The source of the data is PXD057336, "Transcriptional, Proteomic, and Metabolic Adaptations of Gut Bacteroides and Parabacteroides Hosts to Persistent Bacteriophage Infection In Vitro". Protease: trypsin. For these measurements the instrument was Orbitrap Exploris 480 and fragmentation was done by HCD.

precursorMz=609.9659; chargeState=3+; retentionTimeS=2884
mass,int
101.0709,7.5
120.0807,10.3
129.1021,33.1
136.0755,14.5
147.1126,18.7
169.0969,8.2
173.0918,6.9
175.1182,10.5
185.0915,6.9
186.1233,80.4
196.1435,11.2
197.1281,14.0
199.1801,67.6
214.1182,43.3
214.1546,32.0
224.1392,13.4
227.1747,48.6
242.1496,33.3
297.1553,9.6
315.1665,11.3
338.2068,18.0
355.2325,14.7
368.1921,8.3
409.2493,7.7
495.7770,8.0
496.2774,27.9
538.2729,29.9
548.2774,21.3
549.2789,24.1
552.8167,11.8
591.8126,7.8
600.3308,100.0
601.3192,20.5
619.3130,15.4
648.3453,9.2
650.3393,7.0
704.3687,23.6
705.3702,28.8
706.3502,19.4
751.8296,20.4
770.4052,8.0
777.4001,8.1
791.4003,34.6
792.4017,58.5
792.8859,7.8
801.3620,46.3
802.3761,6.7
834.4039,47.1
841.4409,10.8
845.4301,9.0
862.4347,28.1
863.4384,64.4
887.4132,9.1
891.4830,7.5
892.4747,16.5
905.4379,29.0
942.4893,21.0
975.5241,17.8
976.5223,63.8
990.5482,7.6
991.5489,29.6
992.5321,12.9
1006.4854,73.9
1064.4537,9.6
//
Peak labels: 175.1182 [y1], 538.2729 [y4], 751.8296 [y13++], 801.3620 [y14++], 227.1747 [b2], 199.1801 [a2], 120.0807 [immonium F]
Top hit: IIVGGEDEKFSDPEHR [probable]
Formula: C79H122N22O28; Share of listed intensity explained: 15%; Precursor neutral mass: 1826.876 Da; Residues the ladder does not order: G4-D12, P13-H15
Probable second peptide in the scan: QLLASGVGQTSR/2 at m/z 608.83, with 242.1496 [b2], 355.2325 [b3], 548.2774 [y5], 704.3687 [y7], 791.4003 [y8], 862.4347 [y9], 975.5241 [y10]